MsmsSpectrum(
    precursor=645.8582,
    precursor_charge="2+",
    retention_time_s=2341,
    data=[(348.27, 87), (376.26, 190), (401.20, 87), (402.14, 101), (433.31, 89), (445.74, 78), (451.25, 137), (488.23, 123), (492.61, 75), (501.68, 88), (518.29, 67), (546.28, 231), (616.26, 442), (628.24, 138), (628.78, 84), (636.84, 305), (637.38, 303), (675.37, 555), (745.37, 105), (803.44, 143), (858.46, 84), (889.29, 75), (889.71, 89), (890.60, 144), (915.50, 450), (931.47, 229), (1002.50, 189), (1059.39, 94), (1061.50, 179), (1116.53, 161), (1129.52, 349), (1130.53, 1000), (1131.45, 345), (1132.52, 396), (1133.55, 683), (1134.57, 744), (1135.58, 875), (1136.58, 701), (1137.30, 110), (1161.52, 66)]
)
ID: [TMTpro]-AGLEQQAGGR
Chance of being right: 99%
Could also be: none in contention
Mods: a TMTpro tag on the N-terminus; Monoisotopic mass: 1289.7013 Da; Intensity explained: 34%; Bonds covered: 9 of 9; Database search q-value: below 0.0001; Protein's organism: Streptomyces formicae; Precursor neutral mass: 1289.702 Da; Order not shown by the fragments: none
Matched peaks:
| m/z | ion |
|---|---|
| 488.23 | y_5 |
| 616.26 | y_6 +Q |
| 745.37 | y_7 +E |
| 858.46 | y_8 +L |
| 915.50 | y_9 +G |
| 376.26 | b_1 +[TMTpro]-A |
| 433.31 | b_2 +G |
| 546.28 | b_3 +L |
| 675.37 | b_4 +E |
| 803.44 | b_5 +Q |
| 931.47 | b_6 +Q |
| 1002.50 | b_7 +A |
| 1059.39 | b_8 +G |
| 1116.53 | b_9 +G |
| 348.27 | a_1 |
| 518.29 | a_3 |
| 636.84 | p-H2O²⁺ |

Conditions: This sample is of Streptomyces formicae origin. Recorded for this sample: material: whole-cell biomass; medium: SFM agar; time: 5 days growth. Proteolytic enzyme: trypsin. For these measurements the instrument was Orbitrap Eclipse and fragmentation was done by CID. The fragment scans are low resolution (about ±0.5 m/z).